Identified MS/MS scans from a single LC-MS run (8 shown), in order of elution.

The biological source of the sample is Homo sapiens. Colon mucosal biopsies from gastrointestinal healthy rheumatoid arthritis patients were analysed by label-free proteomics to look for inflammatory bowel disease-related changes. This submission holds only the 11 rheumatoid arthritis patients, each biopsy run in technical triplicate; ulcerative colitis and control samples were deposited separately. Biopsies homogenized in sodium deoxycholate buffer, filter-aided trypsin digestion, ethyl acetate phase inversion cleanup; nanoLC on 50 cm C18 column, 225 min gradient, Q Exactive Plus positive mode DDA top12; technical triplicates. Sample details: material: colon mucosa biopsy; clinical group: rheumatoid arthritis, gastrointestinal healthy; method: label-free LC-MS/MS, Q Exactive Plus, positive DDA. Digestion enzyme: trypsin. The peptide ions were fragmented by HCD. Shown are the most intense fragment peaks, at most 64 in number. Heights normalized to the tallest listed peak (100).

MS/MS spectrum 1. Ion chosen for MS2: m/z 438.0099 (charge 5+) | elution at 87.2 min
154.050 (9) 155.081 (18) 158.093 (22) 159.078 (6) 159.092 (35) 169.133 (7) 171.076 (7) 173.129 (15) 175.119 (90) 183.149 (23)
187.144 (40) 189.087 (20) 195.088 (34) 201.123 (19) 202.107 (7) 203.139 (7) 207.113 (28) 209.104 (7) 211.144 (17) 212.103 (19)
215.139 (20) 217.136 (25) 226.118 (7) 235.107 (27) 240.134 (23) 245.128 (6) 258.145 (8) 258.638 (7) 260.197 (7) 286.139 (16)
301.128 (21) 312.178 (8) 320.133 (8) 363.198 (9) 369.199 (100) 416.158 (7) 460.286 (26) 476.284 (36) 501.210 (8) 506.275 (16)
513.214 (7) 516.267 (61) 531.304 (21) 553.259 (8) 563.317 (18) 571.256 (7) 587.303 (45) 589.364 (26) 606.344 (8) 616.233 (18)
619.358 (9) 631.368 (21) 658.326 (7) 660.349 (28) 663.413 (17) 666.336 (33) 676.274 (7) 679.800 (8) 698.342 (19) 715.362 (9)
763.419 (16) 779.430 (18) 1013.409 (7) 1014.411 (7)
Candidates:
* SEKPNWDYHAEIQAFGHR with an M+1 precursor (probable)
* SEKPN(deam)WDYHAEIQAFGHR (unlikely)
Calculated mass: 2184.0137 Da
Explained intensity: 35%
Precursor neutral mass: 2185.013 Da (M+1 peak)
Stretches of unproven order: S1-I12
Fragment matches, taking the likeliest candidate: {"y1-NH3": 158.093, "imm(W)": 159.092, "y1": 175.119, "a2": 189.087, "y4++": 258.638, "y2": 312.178, "y3": 369.199, "internal-NWD": 416.158, "internal-YHAE": 501.210, "y4": 516.267, "y5": 587.303, "internal-PNWDY": 676.274, "y6-NH3": 698.342, "y6": 715.362}

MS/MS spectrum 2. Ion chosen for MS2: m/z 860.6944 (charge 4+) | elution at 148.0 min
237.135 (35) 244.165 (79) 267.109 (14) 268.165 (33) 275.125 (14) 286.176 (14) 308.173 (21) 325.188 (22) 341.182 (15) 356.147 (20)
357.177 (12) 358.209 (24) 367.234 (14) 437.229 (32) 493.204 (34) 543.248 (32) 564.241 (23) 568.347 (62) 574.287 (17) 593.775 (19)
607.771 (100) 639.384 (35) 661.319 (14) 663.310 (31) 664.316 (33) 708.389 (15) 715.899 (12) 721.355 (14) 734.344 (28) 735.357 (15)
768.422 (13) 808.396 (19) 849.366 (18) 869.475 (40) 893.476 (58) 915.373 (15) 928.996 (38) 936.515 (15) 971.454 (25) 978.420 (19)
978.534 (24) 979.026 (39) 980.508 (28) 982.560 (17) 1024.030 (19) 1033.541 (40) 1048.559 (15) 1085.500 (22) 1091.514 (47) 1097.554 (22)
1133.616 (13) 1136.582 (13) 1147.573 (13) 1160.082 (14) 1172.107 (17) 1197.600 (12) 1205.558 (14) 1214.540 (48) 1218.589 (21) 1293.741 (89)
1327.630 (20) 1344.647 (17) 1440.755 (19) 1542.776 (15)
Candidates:
* IWHHSFYNELRVAPEEHPTLLTEAPLNPK with an M+1 precursor (probable)
* IWHHSFYNELR(cit)VAPEEHPTLLTEAPLNPK (unlikely)
Calculated mass: 3437.7521 Da
Explained intensity: 60%
Precursor neutral mass: 3438.748 Da (M+1 peak)
Stretches of unproven order: I1-H3, P14-E16, P18-L20, P25-L26, P28-K29
Fragment matches, taking the likeliest candidate: {"y2": 244.165, "internal-EH": 267.109, "internal-VAP": 268.165, "internal-HH": 275.125, "internal-PLN": 325.188, "y3-NH3": 341.182, "internal-PEE": 356.147, "internal-NEL": 357.177, "y3": 358.209, "b3": 437.229, "internal-PEEH": 493.204, "b8++": 543.248, "y5": 568.347, "b4": 574.287, "b9++": 607.771, "y6": 639.384, "b5": 661.319, "b10++": 664.316, "y13++": 715.899, "y7": 768.422, "b6": 808.396, "y8": 869.475, "y16++": 893.476, "y17++": 928.996, "b7": 971.454, "y18++": 978.534, "y9": 982.560, "b8": 1085.500, "b9": 1214.540, "y12": 1293.741, "b10": 1327.630}

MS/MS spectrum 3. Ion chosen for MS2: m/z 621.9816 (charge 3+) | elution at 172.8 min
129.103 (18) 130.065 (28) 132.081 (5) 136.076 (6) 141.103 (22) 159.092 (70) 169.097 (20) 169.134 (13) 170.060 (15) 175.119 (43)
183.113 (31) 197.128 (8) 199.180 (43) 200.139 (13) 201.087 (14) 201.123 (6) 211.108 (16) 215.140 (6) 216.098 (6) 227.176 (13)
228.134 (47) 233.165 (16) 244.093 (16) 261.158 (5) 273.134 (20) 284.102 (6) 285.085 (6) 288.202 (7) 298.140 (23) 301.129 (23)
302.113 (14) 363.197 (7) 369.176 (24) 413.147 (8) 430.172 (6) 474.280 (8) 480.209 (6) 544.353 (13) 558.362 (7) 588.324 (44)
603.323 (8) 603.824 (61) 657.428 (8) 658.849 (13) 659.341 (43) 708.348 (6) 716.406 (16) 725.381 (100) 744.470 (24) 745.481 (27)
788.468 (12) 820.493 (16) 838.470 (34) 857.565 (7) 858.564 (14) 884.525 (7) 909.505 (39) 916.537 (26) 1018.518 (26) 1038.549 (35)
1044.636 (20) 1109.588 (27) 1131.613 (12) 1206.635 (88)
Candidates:
* INWDQPAEAIHNWIR with an M+1 precursor (probable)
Calculated mass: 1861.9224 Da
Explained intensity: 65%
Precursor neutral mass: 1862.923 Da (M+1 peak)
Stretches of unproven order: I1-N2, W3-Q5
Fragment matches: {"internal-PA-CO": 141.103, "imm(W)": 159.092, "internal-PA": 169.097, "y1": 175.119, "a2": 200.139, "internal-AE": 201.087, "b2-NH3": 211.108, "internal-DQ-CO": 216.098, "b2": 228.134, "internal-DQ": 244.093, "internal-NW-CO": 273.134, "y2": 288.202, "internal-PAE": 298.140, "internal-NW": 301.129, "internal-WD": 302.113, "y5++": 363.197, "internal-PAEA": 369.176, "internal-WDQ": 430.172, "y3": 474.280, "y4": 588.324, "y10++": 603.824, "y11-H2O++": 658.849, "y11-NH3++": 659.341, "y5-NH3": 708.348, "y5": 725.381, "y6": 838.470, "y7": 909.505, "y8": 1038.549, "y9": 1109.588, "y10": 1206.635}

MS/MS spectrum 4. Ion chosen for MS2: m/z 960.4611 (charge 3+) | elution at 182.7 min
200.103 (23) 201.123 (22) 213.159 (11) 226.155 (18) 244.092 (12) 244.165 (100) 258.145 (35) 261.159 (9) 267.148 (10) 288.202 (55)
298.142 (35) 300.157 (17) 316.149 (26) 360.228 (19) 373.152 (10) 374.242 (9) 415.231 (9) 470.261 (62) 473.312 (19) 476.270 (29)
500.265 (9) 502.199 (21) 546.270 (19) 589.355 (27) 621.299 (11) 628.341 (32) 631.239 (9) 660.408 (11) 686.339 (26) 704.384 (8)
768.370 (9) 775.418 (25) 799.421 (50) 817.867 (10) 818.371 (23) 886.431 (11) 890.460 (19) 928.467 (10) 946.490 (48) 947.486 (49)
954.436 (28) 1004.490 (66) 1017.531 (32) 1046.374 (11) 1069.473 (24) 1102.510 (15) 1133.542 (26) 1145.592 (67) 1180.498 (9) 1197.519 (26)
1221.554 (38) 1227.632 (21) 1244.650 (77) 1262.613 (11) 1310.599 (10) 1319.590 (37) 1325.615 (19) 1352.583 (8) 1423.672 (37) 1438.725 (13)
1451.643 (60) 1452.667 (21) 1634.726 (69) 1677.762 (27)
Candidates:
* KEELGELFAQVPSMGEEGGDADLSIEK with an M+1 precursor (probable)
Calculated mass: 2877.3590 Da
Explained intensity: 57%
Precursor neutral mass: 2878.361 Da (M+1 peak)
Stretches of unproven order: K1-E2, E3-L4, G5-E6, P12-M14, G15-E16, S24-K27
Fragment matches: {"internal-AQ": 200.103, "internal-LS": 201.123, "internal-EGG": 244.092, "b2": 258.145, "internal-LF": 261.159, "internal-DLS-H2O": 298.142, "internal-ELG": 300.157, "internal-DLS": 316.149, "internal-PSMG": 373.152, "y4": 476.270, "b4": 500.265, "internal-PSMGE": 502.199, "y5": 589.355, "internal-PSMGEE": 631.239, "b6": 686.339, "y6": 704.384, "y7": 775.418, "b7": 799.421, "y16++": 817.867, "y16++ isotope": 818.371, "y8": 890.460, "b8-H2O": 928.467, "b8": 946.490, "y9": 947.486, "precursor-NH3+++": 954.436, "y10": 1004.490, "b9": 1017.531, "y11": 1133.542, "b10": 1145.592, "b11-NH3": 1227.632, "b11": 1244.650, "y13": 1319.590, "y16": 1634.726}

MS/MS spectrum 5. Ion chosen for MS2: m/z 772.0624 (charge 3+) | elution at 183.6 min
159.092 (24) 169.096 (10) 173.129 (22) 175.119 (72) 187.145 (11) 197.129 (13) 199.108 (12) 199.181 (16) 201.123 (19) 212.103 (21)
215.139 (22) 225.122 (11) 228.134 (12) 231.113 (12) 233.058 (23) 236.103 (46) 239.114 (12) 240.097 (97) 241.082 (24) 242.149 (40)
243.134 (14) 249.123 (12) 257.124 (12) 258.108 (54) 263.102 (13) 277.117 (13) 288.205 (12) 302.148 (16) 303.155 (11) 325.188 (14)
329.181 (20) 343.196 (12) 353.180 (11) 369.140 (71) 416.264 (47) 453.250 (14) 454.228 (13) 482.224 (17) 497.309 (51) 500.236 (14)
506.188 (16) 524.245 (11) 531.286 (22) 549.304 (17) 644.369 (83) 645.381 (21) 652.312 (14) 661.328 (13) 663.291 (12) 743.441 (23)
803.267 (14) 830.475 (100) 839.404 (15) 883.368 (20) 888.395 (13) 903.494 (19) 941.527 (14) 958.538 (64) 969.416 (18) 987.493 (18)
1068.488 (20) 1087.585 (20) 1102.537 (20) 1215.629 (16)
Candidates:
* EQELQQTLQQEQSVLDQLR with an M+1 precursor (probable)
Calculated mass: 2312.1608 Da
Explained intensity: 58%
Precursor neutral mass: 2313.165 Da (M+1 peak)
Stretches of unproven order: E1-Q2, E3-L4, Q5-Q9
Fragment matches: {"y1": 175.119, "internal-TL-CO": 187.145, "internal-TL-H2O": 197.129, "internal-TL": 215.139, "internal-EL-H2O": 225.122, "b2-H2O": 240.097, "b2-NH3": 241.082, "internal-LQ": 242.149, "internal-EL": 243.134, "internal-QQ": 257.124, "b2": 258.108, "y2": 288.205, "internal-QTL-H2O": 325.188, "internal-QTL": 343.196, "b3-H2O": 369.140, "y3": 416.264, "b4-H2O": 482.224, "b4": 500.236, "y4": 531.286, "y5": 644.369, "y6": 743.441, "y7": 830.475, "b7-H2O": 839.404, "y8": 958.538, "y9": 1087.585, "y10": 1215.629}

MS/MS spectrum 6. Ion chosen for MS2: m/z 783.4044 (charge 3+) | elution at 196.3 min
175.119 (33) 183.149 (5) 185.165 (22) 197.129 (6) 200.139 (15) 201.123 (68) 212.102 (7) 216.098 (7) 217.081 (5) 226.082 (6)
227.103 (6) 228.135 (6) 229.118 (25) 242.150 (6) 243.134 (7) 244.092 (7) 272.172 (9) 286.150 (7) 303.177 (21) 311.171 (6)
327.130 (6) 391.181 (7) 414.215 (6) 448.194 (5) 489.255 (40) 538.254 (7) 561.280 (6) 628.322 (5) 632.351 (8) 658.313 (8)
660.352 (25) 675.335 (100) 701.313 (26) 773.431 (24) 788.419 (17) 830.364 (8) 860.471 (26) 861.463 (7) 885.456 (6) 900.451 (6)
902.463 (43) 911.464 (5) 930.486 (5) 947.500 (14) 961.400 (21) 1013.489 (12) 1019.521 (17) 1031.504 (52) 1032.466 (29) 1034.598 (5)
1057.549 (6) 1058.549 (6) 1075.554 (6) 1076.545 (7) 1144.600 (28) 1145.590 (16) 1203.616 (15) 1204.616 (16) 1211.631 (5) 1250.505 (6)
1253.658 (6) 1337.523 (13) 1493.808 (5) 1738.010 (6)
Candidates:
* VLYHFLSSQQLENIWWQR with an M+1 precursor (probable)
Calculated mass: 2346.1909 Da
Explained intensity: 70%
Precursor neutral mass: 2347.191 Da (M+1 peak)
Stretches of unproven order: V1-F5
Fragment matches: {"y1": 175.119, "a2": 185.165, "internal-NI-CO": 200.139, "internal-LS": 201.123, "internal-SQ": 216.098, "internal-EN-H2O": 226.082, "internal-NI": 228.135, "internal-QL": 242.150, "internal-LE": 243.134, "internal-EN": 244.092, "y2-NH3": 286.150, "y2": 303.177, "internal-LYH": 414.215, "y3": 489.255, "internal-LYHF": 561.280, "y9-NH3++": 628.322, "a5": 632.351, "y4-NH3": 658.313, "b5": 660.352, "y4": 675.335, "b6": 773.431, "y5": 788.419, "b7": 860.471, "y6": 902.463, "b8": 947.500, "y7-H2O": 1013.489, "y7": 1031.504, "b9-H2O": 1057.549, "b9-H2O isotope": 1058.549, "b9": 1075.554, "y8": 1144.600, "b10": 1203.616, "b10 isotope": 1204.616}

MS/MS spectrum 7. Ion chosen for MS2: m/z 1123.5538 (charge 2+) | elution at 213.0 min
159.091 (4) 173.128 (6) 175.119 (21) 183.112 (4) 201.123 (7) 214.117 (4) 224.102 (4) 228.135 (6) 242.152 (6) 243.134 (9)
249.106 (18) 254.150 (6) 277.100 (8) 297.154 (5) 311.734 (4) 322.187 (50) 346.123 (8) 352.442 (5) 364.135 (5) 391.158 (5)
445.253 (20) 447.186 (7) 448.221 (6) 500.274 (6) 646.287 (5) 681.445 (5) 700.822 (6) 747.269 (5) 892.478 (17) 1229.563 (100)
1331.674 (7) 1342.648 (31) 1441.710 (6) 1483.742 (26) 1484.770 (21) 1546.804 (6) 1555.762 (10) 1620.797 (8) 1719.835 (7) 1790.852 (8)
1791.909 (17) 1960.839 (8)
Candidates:
* LEGGVAYNVIPATMSASFDFR with an M+1 precursor (probable)
Calculated mass: 2244.0885 Da
Explained intensity: 47%
Precursor neutral mass: 2245.093 Da (M+1 peak)
Stretches of unproven order: L1-E2, G3-Y7, P11-D19
Fragment matches: {"y1": 175.119, "internal-NV": 214.117, "internal-GVA": 228.135, "b2": 243.134, "y2": 322.187, "internal-VAYN": 448.221, "y11": 1229.563, "y12": 1342.648, "y13": 1441.710, "y14": 1555.762}

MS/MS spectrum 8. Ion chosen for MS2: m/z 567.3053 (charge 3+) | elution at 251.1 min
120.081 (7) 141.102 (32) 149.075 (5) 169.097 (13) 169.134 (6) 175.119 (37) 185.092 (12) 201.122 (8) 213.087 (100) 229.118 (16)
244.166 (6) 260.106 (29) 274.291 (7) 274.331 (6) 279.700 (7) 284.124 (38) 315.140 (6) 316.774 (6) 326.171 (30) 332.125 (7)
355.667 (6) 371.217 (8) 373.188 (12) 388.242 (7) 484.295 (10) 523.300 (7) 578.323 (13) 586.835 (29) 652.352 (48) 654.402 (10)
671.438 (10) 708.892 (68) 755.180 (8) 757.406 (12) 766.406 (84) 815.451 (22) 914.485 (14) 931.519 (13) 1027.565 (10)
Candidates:
* APDLMQIMEAVLGRR (confident)
Calculated mass: 1698.8909 Da
Error: +1.8 ppm
Explained intensity: 86%
Precursor neutral mass: 1698.894 Da
Stretches of unproven order: A1-P2, Q6-I7, M8-E9, A10-L12, G13-R14
Fragment matches: {"a2": 141.102, "b2": 169.097, "y1": 175.119, "internal-PD-CO": 185.092, "internal-DL-CO": 201.122, "internal-PD": 213.087, "internal-DL": 229.118, "internal-MQ": 260.106, "b3": 284.124, "internal-PDL": 326.171, "y3-NH3": 371.217, "internal-LMQ": 373.188, "y3": 388.242, "y4-NH3": 484.295, "y10-NH3++": 578.323, "y10++": 586.835, "y11++": 652.352, "y6-NH3": 654.402, "y6": 671.438, "y12++": 708.892, "y13-H2O++": 757.406, "y13++": 766.406, "y8-NH3": 914.485, "y8": 931.519, "y9-NH3": 1027.565}